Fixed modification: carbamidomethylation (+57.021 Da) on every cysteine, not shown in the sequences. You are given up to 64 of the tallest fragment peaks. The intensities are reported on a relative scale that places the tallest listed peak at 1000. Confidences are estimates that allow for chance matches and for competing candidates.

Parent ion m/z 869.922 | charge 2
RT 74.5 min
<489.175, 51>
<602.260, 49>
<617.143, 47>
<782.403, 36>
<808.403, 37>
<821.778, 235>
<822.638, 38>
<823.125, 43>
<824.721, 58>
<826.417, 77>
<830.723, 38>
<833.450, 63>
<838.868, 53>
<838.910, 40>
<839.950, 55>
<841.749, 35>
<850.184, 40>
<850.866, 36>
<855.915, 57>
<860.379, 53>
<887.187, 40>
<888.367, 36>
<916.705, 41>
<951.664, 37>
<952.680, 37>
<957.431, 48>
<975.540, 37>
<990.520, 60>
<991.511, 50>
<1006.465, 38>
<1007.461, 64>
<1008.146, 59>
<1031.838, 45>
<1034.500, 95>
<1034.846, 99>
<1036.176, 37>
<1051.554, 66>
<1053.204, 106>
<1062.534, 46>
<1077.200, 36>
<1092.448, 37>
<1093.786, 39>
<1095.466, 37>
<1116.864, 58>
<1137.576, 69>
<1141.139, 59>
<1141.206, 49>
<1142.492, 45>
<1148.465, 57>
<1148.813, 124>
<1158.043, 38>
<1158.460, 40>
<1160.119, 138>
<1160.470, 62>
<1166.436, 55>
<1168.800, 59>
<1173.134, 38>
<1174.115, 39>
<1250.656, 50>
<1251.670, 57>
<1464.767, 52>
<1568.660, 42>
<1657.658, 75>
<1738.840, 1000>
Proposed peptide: NCDVIFPEEIFLDK, good
Modifications: only the fixed ones
Theoretical neutral mass: 1737.8284 Da
Backbone bonds with an ion: 4 of 13
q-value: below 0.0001
Protein: Enoyl-CoA hydratase (CPM_1452, A0A1N5VP42)
Organism: Cuniculiplasma divulgatum
Precursor neutral mass: 1737.829 Da
Residues whose order the peaks leave open: N1-C2, D3-V4, P7-K14
Annotation:
m/z 990.52: y8
m/z 1137.58: y9
m/z 1250.66: y10
m/z 1464.77: y12
m/z 489.18: b4
m/z 602.26: b5
m/z 957.43: b8-H2O
m/z 1738.84: prec

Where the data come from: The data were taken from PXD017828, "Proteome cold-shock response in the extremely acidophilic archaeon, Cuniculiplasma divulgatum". Sample from Cuniculiplasma divulgatum. Sample details: strain: S5 (JCM 30642T); material: cells; medium: modified DSMZ medium 88. Proteolysis: trypsin.